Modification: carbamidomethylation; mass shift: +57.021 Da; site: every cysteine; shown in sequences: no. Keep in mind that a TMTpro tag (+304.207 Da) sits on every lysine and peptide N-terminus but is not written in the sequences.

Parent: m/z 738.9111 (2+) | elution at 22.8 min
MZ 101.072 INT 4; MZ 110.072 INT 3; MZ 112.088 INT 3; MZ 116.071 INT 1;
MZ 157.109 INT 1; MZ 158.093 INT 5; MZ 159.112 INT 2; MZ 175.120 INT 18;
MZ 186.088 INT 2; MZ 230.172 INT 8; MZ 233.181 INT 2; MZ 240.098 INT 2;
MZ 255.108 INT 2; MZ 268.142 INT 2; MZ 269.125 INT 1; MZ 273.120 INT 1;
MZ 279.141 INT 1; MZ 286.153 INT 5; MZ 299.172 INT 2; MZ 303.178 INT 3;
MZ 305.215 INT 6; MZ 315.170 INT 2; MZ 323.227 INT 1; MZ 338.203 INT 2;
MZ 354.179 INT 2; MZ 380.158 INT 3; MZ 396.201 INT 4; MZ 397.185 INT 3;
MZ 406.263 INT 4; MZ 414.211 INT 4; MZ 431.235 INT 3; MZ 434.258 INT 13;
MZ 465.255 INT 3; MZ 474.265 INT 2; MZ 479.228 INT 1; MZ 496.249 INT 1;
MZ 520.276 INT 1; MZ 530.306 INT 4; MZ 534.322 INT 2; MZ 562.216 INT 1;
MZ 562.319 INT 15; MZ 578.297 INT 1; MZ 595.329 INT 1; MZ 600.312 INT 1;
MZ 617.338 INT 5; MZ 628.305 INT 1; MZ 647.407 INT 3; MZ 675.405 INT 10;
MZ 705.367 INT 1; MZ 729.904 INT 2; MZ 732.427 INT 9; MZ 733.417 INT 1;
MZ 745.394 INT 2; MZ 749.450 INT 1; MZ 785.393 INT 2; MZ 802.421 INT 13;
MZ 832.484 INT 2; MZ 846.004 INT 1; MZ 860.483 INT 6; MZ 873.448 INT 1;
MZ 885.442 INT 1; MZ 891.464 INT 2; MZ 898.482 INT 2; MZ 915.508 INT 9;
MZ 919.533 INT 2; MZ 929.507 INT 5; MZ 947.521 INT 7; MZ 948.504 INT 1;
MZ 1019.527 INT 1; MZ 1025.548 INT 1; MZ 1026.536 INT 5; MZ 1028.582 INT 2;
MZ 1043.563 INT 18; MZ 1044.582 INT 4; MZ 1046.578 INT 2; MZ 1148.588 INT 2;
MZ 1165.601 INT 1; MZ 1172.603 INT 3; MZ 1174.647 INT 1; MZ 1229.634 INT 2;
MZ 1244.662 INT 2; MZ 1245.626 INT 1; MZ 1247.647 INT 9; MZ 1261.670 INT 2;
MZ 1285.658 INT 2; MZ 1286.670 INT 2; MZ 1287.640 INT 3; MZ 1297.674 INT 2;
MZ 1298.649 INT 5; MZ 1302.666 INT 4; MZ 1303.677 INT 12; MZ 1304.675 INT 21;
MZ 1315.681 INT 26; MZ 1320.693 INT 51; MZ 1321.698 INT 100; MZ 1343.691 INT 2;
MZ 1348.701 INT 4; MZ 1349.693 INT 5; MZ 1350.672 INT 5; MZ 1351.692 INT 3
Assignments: 175.120 y1 +R, 303.178 y2 +Q, 431.235 y3 +Q, 530.306 y4 +V, 617.338 y5 +S, 745.394 y6 +Q, 802.421 y7 +G, 915.508 y8 +L, 1043.563 y9 +Q, 434.258 b1 +E, 562.319 b2 +Q, 675.405 b3 +L, 732.427 b4 +G, 860.483 b5 +Q, 947.521 b6 +S, 1046.578 b7 +V, 1174.647 b8 +Q, 157.109 y1-18, 158.093 y1-17, 286.153 y2-17, 414.211 y3-17, 600.312 y5-17, 785.393 y7-17, 898.482 y8-17, 1025.548 y9-18, 1026.536 y9-17, 929.507 b6-18, 1028.582 b7-18, 1285.658 b9-17, 406.263 a1, 534.322 a2, 647.407 a3, 832.484 a5, 729.904 prec-18^2+, 255.108 internal-GQS-18, 273.120 internal-GQS, 299.172 internal-QLG, 315.170 internal-QSV, 101.072 imm(Q), 112.088 imm(R-17), 305.215 intact tag, 1286.670 b9-17 iso1
Peptide: EQLGQSVQQR 99%
Theoretical neutral mass: 1475.8017 Da
Intensity explained: 38%
Protein: Cytosolic carboxypeptidase 6 (Agbl4, Q09LZ8)
Position in protein: 192-201
Protein's organism: Mus musculus
Order not fixed by the main ion series: none

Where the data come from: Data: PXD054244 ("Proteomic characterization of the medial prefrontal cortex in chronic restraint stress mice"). Biological source: Mus musculus. Conditions of this sample: material: medial prefrontal cortex. The digest was prepared with trypsin. MS/MS acquired on Orbitrap Fusion Lumos.